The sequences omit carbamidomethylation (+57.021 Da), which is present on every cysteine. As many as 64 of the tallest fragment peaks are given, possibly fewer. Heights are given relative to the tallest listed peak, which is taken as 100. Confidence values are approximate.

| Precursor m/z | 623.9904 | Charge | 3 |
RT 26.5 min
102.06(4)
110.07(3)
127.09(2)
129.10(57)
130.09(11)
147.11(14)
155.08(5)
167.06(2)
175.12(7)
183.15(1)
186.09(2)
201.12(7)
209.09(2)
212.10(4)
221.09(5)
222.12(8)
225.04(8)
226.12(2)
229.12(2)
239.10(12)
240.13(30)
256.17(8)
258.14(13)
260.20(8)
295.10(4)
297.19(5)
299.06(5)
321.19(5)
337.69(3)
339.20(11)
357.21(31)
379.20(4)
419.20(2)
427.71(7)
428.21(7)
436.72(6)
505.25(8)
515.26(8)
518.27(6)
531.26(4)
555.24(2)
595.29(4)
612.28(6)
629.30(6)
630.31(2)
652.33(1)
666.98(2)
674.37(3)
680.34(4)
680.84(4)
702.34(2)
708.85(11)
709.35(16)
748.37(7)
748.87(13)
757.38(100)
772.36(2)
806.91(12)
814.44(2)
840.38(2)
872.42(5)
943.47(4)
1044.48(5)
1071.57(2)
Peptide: EKVPGGLQGSQDRGAAGSR
Match probability: 99%
Runners-up: n/a
Modifications: none; Formula: C75H128N28O28; From protein: YLP motif-containing protein 1 (YLPM1, P49750); Protein positions: 1091-1109; Organism: Homo sapiens; Neutral mass: 1868.949 Da
Interpreted peaks: 757.38 is y16 2+ | 357.21 is b3 | 240.13 is b2-H2O | 709.35 is y15 2+ M+1 | 748.87 is y16-NH3 2+ | 258.14 is b2 | 806.91 is y17 2+ | 339.20 is b3-H2O | 708.85 is y15 2+ | 505.25 is y16 3+ | 222.12 is y5-H2O 2+ | 748.37 is y16-H2O 2+ | 175.12 is y1 | 518.27 is y6 | 155.08 is int PG | 1044.48 is y11-NH3 | 531.26 is y11 2+ | 680.84 is y14 2+ M+1 | 212.10 is int PGG | 680.34 is y14 2+ | 595.29 is y12 2+ | 102.06 is a1 | 674.37 is y7 | 337.69 is y7 2+ | 127.09 is int PG-CO | 186.09 is int QG | 772.36 is y8-NH3

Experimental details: Material from Homo sapiens was analysed. Sample conditions: material: peripheral blood mononuclear cells; treatment: untreated control; extract: nuclear proteins; method: Q Exactive LC-MS/MS. Proteins were cut into peptides with trypsin. Method used for fragmentation: HCD.